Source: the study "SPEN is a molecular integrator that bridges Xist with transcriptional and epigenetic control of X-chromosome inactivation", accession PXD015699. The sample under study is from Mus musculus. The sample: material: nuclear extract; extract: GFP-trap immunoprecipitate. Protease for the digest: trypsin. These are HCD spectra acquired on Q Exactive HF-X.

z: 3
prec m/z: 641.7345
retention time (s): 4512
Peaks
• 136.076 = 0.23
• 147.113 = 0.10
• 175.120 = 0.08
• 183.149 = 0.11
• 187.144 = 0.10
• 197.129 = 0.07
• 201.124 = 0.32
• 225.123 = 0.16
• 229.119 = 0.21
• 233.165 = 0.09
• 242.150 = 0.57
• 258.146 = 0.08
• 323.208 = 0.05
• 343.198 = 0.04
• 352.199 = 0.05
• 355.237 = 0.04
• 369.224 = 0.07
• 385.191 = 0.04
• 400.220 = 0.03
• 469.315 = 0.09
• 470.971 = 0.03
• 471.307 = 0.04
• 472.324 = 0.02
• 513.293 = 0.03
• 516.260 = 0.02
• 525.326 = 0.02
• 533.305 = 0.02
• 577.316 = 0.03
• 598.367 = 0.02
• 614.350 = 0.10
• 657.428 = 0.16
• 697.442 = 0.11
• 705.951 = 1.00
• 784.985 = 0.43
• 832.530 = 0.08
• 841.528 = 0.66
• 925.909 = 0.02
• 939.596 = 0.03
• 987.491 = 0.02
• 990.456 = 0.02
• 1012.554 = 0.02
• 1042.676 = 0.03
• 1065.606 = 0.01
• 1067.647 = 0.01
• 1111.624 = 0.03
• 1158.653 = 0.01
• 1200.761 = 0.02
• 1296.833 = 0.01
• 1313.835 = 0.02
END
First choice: LQLGTPPPLLAAR[Methyl]LVPPR (35%)
Precursor neutral mass: 1922.182 Da
Annotated peaks:
* 705.951 = y13²⁺
* 841.528 = y16²⁺
* 242.150 = b2
* 784.985 = y15²⁺
* 657.428 = y12²⁺
* 225.123 = b2-NH3
* 697.442 = y13-NH3²⁺
* 832.530 = y16-H2O²⁺
* 175.120 = y1
* 197.129 = internal-VP
* 369.224 = y3
* 352.199 = y3-NH3
* 355.237 = b3
* 513.293 = b5
* 400.220 = internal-QLGT
* 1313.835 = y12
* 1296.833 = y12-NH3